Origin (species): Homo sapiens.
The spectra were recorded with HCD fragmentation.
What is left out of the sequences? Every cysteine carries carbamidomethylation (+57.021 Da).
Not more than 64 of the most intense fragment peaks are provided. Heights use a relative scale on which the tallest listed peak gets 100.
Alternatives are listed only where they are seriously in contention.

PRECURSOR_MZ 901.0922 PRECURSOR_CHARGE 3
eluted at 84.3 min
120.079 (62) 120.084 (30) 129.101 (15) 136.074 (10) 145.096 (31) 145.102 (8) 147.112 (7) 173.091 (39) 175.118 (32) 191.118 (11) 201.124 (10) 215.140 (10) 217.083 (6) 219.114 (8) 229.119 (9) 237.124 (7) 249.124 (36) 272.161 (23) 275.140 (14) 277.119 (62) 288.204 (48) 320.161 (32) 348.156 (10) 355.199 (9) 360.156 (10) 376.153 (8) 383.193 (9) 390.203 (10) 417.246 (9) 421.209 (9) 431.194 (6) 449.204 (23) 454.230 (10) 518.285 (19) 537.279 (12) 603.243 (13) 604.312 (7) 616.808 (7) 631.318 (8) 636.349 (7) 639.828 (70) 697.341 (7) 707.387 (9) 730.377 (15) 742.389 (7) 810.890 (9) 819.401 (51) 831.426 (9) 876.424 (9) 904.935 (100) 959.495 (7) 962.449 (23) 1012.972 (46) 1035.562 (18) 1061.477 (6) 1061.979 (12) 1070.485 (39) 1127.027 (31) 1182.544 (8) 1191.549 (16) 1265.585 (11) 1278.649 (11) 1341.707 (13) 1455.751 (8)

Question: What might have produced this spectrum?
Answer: TAFELDTDGNPFDQDIYGREELR
Match probability: 99%

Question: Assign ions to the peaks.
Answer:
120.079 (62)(immonium F) 120.084 (30)(none) 129.101 (15)(none) 136.074 (10)(immonium Y) 145.096 (31)(a2) 145.102 (8)(none) 147.112 (7)(none) 173.091 (39)(b2) 175.118 (32)(y1) 191.118 (11)(internal AF-CO) 201.124 (10)(internal LD-CO) 215.140 (10)(none) 217.083 (6)(internal DT) 219.114 (8)(internal AF) 229.119 (9)(internal LD) 237.124 (7)(none) 249.124 (36)(internal FE-CO) 272.161 (23)(none) 275.140 (14)(none) 277.119 (62)(internal FE) 288.204 (48)(y2) 320.161 (32)(b3) 348.156 (10)(internal AFE) 355.199 (9)(none) 360.156 (10)(internal PFD) 376.153 (8)(none) 383.193 (9)(none) 390.203 (10)(internal FEL) 417.246 (9)(y3) 421.209 (9)(a4) 431.194 (6)(b4-H2O) 449.204 (23)(b4) 454.230 (10)(none) 518.285 (19)(y8^2+) 537.279 (12)(none) 603.243 (13)(internal PFDQD) 604.312 (7)(none) 616.808 (7)(none) 631.318 (8)(y10-NH3^2+) 636.349 (7)(none) 639.828 (70)(y10^2+) 697.341 (7)(y11^2+) 707.387 (9)(none) 730.377 (15)(none) 742.389 (7)(y6-NH3) 810.890 (9)(y13-NH3^2+) 819.401 (51)(y13^2+) 831.426 (9)(none) 876.424 (9)(y14^2+) 904.935 (100)(y15^2+) 959.495 (7)(none) 962.449 (23)(y16^2+) 1012.972 (46)(y17^2+) 1035.562 (18)(y8) 1061.477 (6)(y18-H2O^2+) 1061.979 (12)(y18-NH3^2+) 1070.485 (39)(y18^2+) 1127.027 (31)(y19^2+) 1182.544 (8)(y20-H2O^2+) 1191.549 (16)(y20^2+) 1265.585 (11)(none) 1278.649 (11)(y10) 1341.707 (13)(none) 1455.751 (8)(none)

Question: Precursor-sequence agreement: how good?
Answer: Using the theoretical m/z of 901.0841, one obtains an error of +9.0 ppm.